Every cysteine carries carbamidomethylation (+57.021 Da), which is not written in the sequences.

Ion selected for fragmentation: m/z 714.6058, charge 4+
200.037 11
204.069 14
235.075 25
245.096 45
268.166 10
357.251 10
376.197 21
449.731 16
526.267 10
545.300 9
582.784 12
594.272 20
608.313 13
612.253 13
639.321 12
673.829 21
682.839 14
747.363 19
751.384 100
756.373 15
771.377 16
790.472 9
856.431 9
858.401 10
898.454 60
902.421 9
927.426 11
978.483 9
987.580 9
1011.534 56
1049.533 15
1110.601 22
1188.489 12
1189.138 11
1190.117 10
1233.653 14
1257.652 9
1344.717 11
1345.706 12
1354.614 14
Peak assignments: y4 = 526.267, y6 +PQ = 751.384, y6++ = 376.197, y7 +F = 898.454, y7++ = 449.731, y8 +I = 1011.534, y9 +V = 1110.601, y10 +F = 1257.652, y11 +S = 1344.717, y21++ = 1189.138, b2 +SM(ox) = 235.075, b14-H2O++ = 747.363, internal-M(ox)P = 245.096
Interpretation: SM(ox)PM(ox)PPSHTPVGFLSFVIFPQHVDR, 90%
PTMs: oxidation on M2 and oxidation on M4
Error: +0.2 ppm
Cleavages seen: 9 of 24
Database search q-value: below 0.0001
Protein: Arp2/3 complex 34 kDa subunit (ARP7, D7FR30)
Residues: 91-115
Precursor neutral mass: 2854.394 Da
Order not fixed by the main ion series: S1-M2, P3-M4, P5-L14, P20-Q21, H22-R25
Likely interfering peptide: ALLELHLPPEEMYQSFAR, charge 3, m/z 715.37; its peaks: y5 = 608.313, y6 = 771.377, y7 = 902.421, y11 = 1354.614

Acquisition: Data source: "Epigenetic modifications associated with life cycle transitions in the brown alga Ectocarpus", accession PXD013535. The sample under study is from Ectocarpus siliculosus. The sample: strain: Ec32; material: histones from isolated nuclei; extract: acid-extracted histones, SDS-PAGE gel band, protease digest. Enzyme: trypsin. The instrument in this experiment was Q Exactive HF-X; ions were fragmented by HCD.